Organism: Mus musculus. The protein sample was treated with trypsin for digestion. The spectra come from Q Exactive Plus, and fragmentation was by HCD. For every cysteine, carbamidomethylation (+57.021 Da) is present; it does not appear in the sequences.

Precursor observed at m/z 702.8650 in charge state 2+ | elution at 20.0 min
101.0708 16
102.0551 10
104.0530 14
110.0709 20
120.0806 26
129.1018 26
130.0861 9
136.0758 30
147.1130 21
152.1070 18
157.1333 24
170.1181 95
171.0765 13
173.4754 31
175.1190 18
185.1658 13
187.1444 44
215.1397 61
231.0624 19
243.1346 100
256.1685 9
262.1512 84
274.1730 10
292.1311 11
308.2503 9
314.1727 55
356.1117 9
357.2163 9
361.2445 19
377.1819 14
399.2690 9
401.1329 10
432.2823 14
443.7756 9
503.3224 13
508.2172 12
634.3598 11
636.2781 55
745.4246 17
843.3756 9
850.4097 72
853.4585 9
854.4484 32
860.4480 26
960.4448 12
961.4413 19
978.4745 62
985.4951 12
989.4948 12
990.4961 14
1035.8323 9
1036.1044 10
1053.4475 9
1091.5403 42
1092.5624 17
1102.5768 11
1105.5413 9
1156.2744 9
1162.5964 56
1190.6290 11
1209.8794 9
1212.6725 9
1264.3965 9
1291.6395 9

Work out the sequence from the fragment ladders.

The 2+ precursor ion, m/z 702.8650, has neutral mass 1403.715 Da.

y ladder, starting at 19.018 for water plus a proton, read from the C-terminus:
y1 175.1190: +156.1012 = R
y2 262.1512: +87.0322 = S
y3 377.1819: +115.0307 = D
y4 508.2172: +131.0353 = M
y5 636.2781: +128.0609 = Q
y(n) 850.4097: +214.1316 = a mass that would fit L/I + T
y(n) 978.4745: +128.0648 = Q
y(n) 1091.5403: +113.0658 = L/I
y(n) 1162.5964: +71.0561 = A
y(n) 1291.6395: +129.0431 = E
MH+ - last y ion: 113.08 = L/I

The b ladder begins at 1.007 (a proton) and is read from the N-terminus:
b2 243.1346: +242.1273 = a mass that would fit E + L/I, or K + N
b3 314.1727: +71.0381 = A

Combined: LEALQ<214.1316>QMDSR. These steps give only the mass of each gap. Any L could be I.

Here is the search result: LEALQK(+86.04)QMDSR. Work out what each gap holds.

214.1316 = K(+86.04) (calculated 214.132)
The peptide's calculated mass is 1403.708 Da.

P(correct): 90%
Fragment matches: [(243.1346, "b2"), (262.1512, "y2"), (850.4097, "y6"), (978.4745, "y7"), (215.1397, "a2"), (1162.5964, "y9"), (314.1727, "b3"), (636.2781, "y5"), (1091.5403, "y8"), (961.4413, "y7-NH3"), (175.1190, "y1"), (101.0708, "Q immonium"), (377.1819, "y3"), (104.0530, "M immonium"), (960.4448, "y7-H2O"), (508.2172, "y4"), (102.0551, "E immonium"), (1291.6395, "y10")]